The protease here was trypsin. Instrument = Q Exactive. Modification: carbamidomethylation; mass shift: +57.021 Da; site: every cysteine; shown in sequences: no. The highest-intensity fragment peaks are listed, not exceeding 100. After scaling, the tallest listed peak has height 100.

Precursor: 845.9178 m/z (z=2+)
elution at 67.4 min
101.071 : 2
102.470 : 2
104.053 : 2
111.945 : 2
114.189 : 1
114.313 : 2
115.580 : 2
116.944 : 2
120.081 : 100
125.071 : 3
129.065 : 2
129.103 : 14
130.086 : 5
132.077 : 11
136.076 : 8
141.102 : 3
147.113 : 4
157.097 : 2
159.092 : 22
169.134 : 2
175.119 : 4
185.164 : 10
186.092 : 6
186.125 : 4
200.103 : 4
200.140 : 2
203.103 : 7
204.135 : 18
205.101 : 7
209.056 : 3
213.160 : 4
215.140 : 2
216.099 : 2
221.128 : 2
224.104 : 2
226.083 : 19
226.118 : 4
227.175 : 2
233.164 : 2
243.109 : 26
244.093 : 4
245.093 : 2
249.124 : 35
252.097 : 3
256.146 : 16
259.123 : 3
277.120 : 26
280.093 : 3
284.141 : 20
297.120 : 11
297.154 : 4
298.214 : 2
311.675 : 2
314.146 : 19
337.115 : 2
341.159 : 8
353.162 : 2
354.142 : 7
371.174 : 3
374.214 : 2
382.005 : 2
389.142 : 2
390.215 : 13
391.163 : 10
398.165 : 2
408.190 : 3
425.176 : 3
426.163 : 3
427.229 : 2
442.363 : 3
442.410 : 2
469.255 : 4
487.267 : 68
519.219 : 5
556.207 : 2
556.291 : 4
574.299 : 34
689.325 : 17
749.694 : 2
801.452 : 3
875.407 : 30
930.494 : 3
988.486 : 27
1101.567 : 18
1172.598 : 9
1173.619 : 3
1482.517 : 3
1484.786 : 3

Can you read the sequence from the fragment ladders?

The precursor m/z of 845.9178 at charge 2+ translates to a neutral mass of 1689.821 Da.

We read the y series from the C-terminus, starting from water plus a proton (19.018):
y1 147.113: +128.095 = K
y2 204.135: +57.022 = G
y3 390.215: +186.080 = W
y4 487.267: +97.052 = P
y5 574.299: +87.032 = S
y6 689.325: +115.026 = D
y7 875.407: +186.082 = W
y8 988.486: +113.079 = L/I
y9 1101.567: +113.081 = L/I
y10 1172.598: +71.031 = A
The gap from the last y ion to the whole peptide (MH+) is 518.23, which corresponds to a gap, left open

b series, read from the N-terminus, starting from a proton (1.007):
b2 277.120: +276.113 = a gap, perhaps E + F
b3 391.163: +114.043 = N
b4 519.219: +128.056 = Q

Putting the steps together: [gap 276.113]NQALLWDSPWGK. This is not a full sequence. L stands for leucine or isoleucine, which have the same mass.

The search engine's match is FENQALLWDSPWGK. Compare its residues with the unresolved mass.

The gap of 276.113 is FE, calculated 276.111.
Its calculated mass is 1689.815 Da, and the precursor gives 1689.821.

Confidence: 99%
Peak annotations:
101.071,imm(Q)
120.081,imm(F)
129.103,y1-H2O
130.086,y1-NH3
147.113,y1
159.092,imm(W)
186.125,y2-H2O
200.103,internal QA
204.135,y2
216.099,internal EN-CO
226.083,internal EN-H2O
227.175,internal LL
243.109,internal NQ
244.093,internal EN
249.124,a2
256.146,internal PW-CO
277.120,b2
284.141,internal PW
298.214,internal ALL
314.146,internal NQA
341.159,internal PWG
353.162,internal SPW-H2O
371.174,internal SPW
390.215,y3
391.163,b3
427.229,internal NQAL
469.255,y4-H2O
487.267,y4
519.219,b4
556.291,y5-H2O
574.299,y5
689.325,y6
875.407,y7
988.486,y8
1101.567,y9
1172.598,y10